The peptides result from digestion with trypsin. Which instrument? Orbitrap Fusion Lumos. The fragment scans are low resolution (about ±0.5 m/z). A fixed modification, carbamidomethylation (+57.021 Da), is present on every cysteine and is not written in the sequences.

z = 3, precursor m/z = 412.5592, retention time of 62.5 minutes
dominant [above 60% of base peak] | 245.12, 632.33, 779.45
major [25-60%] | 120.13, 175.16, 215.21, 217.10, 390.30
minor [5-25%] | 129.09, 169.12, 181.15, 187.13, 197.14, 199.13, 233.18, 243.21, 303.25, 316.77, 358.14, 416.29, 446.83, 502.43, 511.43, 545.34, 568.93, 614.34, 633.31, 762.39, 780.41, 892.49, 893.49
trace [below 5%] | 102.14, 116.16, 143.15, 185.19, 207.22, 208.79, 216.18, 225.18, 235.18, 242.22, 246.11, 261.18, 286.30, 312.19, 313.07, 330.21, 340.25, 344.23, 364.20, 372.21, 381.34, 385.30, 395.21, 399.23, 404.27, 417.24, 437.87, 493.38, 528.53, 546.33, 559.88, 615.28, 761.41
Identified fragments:
  120.13 F immonium
  175.16 y1
  187.13 a2
  197.14 b2-H2O
  215.21 b2
  303.25 y2
  316.77 y5++
  344.23 b3
  390.30 y6++
  399.23 y3-NH3
  416.29 y3
  417.24 y3 M+1
  446.83 y7++
  502.43 y8-H2O++
  511.43 y8++
  545.34 y4
  546.33 y4 M+1
  568.93 y9++
  614.34 y5-H2O
  632.33 y5
  633.31 y5 M+1
  761.41 y6-H2O
  762.39 y6-NH3
  779.45 y6
  780.41 y6 M+1
  892.49 y7
  893.49 y7 M+1
Match: VDELFSELKR - very strong, 99%
Molecular formula: C55H90N14O18
Explained intensity: 67%
Stretches of unproven order: none